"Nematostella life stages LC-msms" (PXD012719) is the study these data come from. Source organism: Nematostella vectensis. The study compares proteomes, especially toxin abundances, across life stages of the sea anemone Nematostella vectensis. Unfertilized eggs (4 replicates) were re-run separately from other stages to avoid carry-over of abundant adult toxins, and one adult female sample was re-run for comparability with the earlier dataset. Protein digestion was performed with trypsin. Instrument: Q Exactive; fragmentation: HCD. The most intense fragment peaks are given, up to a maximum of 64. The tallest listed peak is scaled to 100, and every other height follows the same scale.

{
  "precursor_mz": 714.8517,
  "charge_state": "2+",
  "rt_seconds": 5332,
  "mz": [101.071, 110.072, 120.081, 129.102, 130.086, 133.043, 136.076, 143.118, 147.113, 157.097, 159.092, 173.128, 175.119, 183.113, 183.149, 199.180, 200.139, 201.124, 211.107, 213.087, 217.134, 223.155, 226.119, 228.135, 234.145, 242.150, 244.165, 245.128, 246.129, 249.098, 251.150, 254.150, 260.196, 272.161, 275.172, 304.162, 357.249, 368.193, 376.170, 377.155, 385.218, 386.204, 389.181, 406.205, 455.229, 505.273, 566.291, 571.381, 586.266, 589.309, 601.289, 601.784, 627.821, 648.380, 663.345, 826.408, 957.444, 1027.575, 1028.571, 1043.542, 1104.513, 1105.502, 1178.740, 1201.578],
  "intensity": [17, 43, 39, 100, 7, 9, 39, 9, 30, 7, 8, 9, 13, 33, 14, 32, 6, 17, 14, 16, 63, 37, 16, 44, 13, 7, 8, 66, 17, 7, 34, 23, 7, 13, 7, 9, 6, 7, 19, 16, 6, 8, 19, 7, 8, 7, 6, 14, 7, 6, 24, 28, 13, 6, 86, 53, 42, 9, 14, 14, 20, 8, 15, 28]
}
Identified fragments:
- 129.102: y1-18
- 663.345: y5
- 826.408: y6
- 228.135: b2
- 957.444: y7
- 120.081: imm(F)
- 136.076: imm(Y)
- 147.113: y1
- 1201.578: y9
- 601.289: y9^2
- 1104.513: y8
- 376.170: internal PFM
- 389.181: internal PYQ
- 101.071: imm(Q)
- 211.107: b2-17
- 386.204: y3-17
- 455.229: b4-17
- 275.172: y2
- 586.266: b5-17
- 130.086: y1-17
- 566.291: y4
- 200.139: a2
- 385.218: y3-18
Proposed sequence: INPFMYPYQQK [99%]
Molecular formula: C68H97N15O17S; Calculated monoisotopic mass: 1427.6908 Da; Share of listed intensity explained: 48%; Bonds covered: 8 of 10; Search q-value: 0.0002; Neutral mass: 1427.689 Da; Order not fixed by the main ion series: I1-N2, Y8-Q9